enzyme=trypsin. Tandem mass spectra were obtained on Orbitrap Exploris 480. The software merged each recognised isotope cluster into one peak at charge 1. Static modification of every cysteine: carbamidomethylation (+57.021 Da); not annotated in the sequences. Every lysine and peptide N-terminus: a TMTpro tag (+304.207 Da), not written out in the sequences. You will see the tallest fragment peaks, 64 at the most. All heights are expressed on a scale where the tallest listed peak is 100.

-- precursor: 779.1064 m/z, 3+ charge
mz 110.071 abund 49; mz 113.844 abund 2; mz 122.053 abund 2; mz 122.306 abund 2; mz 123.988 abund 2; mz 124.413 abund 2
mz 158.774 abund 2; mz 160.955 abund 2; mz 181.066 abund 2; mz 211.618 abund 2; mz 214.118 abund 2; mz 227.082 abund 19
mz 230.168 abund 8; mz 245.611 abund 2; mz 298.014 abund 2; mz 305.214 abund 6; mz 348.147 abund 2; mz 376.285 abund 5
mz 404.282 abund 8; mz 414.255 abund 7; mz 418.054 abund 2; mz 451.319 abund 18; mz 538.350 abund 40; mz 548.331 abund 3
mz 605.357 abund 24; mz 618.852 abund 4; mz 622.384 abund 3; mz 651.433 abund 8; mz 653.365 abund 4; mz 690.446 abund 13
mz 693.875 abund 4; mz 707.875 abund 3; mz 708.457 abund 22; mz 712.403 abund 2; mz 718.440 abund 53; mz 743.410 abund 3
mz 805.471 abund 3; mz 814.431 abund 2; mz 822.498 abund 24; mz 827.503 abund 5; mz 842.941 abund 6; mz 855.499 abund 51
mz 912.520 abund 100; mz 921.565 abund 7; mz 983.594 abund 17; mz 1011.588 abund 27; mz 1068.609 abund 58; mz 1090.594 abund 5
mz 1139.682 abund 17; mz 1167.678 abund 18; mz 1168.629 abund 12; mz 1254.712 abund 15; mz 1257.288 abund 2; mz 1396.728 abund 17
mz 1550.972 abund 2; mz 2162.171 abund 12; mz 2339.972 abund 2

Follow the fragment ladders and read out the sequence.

The precursor, m/z 779.1064 with charge state 3+, has neutral mass 2334.297 Da.

The y series is read from the C-terminus and starts from water plus a proton (19.018):
y1 451.319: +432.301 = K(+304.21)
y2 538.350: +87.031 = S
y3 651.433: +113.083 = L/I
y4 708.457: +57.024 = G
y5 822.498: +114.041 = N
y6 921.565: +99.067 = V
y8 1168.629: +247.064 = a mass that would fit C(+57.02) + S
Difference between MH+ and the last y ion: 1166.68 = an unresolved gap

Reading from the N-terminal end, the b series starts at a proton (1.007):
b1 404.282: +403.275 = V with the terminal +304.21
b3 548.331: +144.049 = a mass that would fit G + S
b4 605.357: +57.026 = G
b5 718.440: +113.083 = L/I
b6 855.499: +137.059 = H
b7 912.520: +57.021 = G
b8 1011.588: +99.068 = V
b9 1068.609: +57.021 = G
b10 1167.678: +99.069 = V
b11 1254.712: +87.034 = S

Between the cleavages of b 1254.712 and y 921.565, by the precursor mass: 160.03 = C(+57.02)

Partial sequence: V<gap 144.049>GLHGVGVSCVNGLSK. Mass does not tell L from I, so L stands for either.

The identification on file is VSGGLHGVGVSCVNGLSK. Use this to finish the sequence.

144.049: SG, 144.053 by calculation
The peptide's calculated mass is 2334.297 Da.

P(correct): 0.99
Ion assignments: [(110.071, "immonium H"), (214.118, "int VN"), (305.214, "cleaved tag"), (376.285, "a1"), (404.282, "b1"), (451.319, "y1"), (538.350, "y2"), (548.331, "b3"), (605.357, "b4"), (618.852, "b11-18(2+)"), (651.433, "y3"), (690.446, "y4-18"), (707.875, "b12(2+)"), (708.457, "y4"), (712.403, "y11(2+)"), (718.440, "b5"), (805.471, "y5-17"), (814.431, "b14(2+)"), (822.498, "y5"), (827.503, "a6"), (842.941, "b15(2+)"), (855.499, "b6"), (912.520, "b7"), (921.565, "y6"), (983.594, "a8"), (1011.588, "b8"), (1068.609, "b9"), (1139.682, "a10"), (1167.678, "b10"), (1168.629, "y8"), (1254.712, "b11"), (1396.728, "b12-18")]